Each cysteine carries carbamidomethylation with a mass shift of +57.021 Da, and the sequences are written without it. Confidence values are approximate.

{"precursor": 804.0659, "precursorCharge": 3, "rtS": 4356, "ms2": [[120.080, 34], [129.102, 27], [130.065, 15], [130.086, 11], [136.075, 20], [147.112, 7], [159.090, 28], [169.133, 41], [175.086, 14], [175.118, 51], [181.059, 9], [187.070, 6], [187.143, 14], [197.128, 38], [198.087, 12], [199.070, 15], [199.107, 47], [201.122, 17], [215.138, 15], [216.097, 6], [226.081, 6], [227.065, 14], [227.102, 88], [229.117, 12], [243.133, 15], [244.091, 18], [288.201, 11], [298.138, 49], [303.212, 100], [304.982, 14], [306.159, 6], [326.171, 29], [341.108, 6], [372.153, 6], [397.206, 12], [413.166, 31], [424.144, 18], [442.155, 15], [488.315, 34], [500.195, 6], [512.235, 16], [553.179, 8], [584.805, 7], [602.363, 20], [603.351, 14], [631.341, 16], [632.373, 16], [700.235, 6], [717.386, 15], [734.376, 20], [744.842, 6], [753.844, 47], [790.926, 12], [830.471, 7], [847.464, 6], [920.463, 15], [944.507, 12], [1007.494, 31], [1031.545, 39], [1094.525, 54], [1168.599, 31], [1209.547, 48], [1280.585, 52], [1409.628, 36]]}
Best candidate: QDNTEELWLLHSNIDAIDKR, 99%
Formula: C104H164N30O36
Protein match: Myotubularin-related protein 9 (Mtmr9, Q9Z2D0)
Location: 42-61
Taxon: Mus musculus
Order not shown by the fragments: Q1-D2, N3-E6, W8-L10, A16-D18
Fragment annotation: y1 (175.118), y2 (303.212), y5 (602.363), y6 (717.386), y7 (830.471), y8 (944.507), y9 (1031.545), y10 (1168.599), y10 2+ (584.805), y13 2+ (790.926), y14 2+ (847.464), b2 (244.091), b2-H2O (226.081), b2-NH3 (227.065), b3-NH3 (341.108), b4-NH3 (442.155), b6-NH3 (700.235), a2 (216.097), Imm-W (159.090)

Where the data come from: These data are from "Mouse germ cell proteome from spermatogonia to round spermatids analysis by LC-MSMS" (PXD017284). The sample under study is from Mus musculus. Conditions of this sample: material: male germ cells; fraction: fraction 1. Proteolytic enzyme: trypsin. The instrument in this experiment was Q Exactive HF; ions were fragmented by HCD.